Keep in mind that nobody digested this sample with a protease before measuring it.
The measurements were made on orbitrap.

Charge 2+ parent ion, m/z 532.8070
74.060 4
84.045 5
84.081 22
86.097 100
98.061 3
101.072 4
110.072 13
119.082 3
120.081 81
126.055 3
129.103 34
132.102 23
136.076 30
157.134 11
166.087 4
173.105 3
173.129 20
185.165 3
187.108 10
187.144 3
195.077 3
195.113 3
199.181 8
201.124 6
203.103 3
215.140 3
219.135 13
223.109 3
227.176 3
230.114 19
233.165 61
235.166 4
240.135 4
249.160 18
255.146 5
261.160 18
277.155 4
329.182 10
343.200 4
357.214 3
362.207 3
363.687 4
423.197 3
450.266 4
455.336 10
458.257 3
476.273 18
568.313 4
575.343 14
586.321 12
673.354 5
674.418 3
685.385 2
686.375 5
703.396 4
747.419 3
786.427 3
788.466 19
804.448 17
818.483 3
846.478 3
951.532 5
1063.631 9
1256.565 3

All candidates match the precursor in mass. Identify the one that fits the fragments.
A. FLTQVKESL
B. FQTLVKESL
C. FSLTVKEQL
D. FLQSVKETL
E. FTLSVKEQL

FLTQVKESL, option A.

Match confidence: 99%
Assignments: 74.060 imm T, 84.045 imm E-H2O, 84.081 imm K-NH3, 86.097 imm L/I, 101.072 imm Q, 120.081 imm F, 132.102 y1, 187.144 int(LT-CO), 201.124 y2-H2O, 215.140 int(LT), 219.135 y2, 230.114 int(TQ), 233.165 a2, 261.160 b2, 329.182 int(TQV), 343.200 y6-H2O^2, 357.214 int(VKE), 362.207 b3, 450.266 y8-H2O^2, 458.257 y4-H2O, 476.273 y4, 575.343 y5, 685.385 y6-H2O, 686.375 y6-NH3, 703.396 y6, 804.448 y7, 818.483 a7, 846.478 b7